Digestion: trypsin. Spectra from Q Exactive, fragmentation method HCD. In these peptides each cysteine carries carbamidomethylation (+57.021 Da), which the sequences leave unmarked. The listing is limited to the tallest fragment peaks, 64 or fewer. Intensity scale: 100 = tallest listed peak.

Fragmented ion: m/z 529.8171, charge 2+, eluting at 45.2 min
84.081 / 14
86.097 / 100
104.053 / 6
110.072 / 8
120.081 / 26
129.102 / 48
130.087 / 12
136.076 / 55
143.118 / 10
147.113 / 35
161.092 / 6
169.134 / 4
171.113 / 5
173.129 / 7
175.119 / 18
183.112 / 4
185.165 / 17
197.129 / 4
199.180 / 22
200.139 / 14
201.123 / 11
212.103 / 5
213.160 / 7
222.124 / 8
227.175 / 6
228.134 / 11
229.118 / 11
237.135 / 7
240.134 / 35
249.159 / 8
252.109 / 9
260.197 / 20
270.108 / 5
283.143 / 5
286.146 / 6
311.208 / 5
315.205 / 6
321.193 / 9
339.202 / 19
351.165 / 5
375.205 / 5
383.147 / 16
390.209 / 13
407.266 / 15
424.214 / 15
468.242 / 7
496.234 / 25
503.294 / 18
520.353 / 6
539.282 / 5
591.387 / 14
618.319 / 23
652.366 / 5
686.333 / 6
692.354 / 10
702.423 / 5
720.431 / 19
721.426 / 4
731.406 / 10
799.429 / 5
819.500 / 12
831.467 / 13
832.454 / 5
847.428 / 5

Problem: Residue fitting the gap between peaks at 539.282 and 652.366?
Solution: Gap: 113.084 | Match: leucine or isoleucine (L/I) | Residue mass: 113.084

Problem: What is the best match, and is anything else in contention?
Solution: [Gln->pyro-Glu]-QKVEAIFLK
Estimated probability: 99%

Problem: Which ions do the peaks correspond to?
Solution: 84.081 -> immonium K-NH3; 86.097 -> immonium L/I; 120.081 -> immonium F; 129.102 -> y1-H2O; 130.087 -> y1-NH3; 147.113 -> y1; 201.123 -> int VE-CO; 222.124 -> b2-H2O; 229.118 -> int VE; 240.134 -> b2; 260.197 -> y2; 311.208 -> a3; 321.193 -> b3-H2O; 339.202 -> b3; 407.266 -> y3; 468.242 -> b4; 520.353 -> y4; 539.282 -> b5; 591.387 -> y5; 652.366 -> b6; 702.423 -> y6-H2O; 720.431 -> y6; 799.429 -> b7; 819.500 -> y7

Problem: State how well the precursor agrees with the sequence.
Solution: Compared with the calculated m/z (529.8159), the error amounts to +2.3 ppm.

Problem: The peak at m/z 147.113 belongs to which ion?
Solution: mz=147.113; ion=y1; description=the last residue (K), charge 1+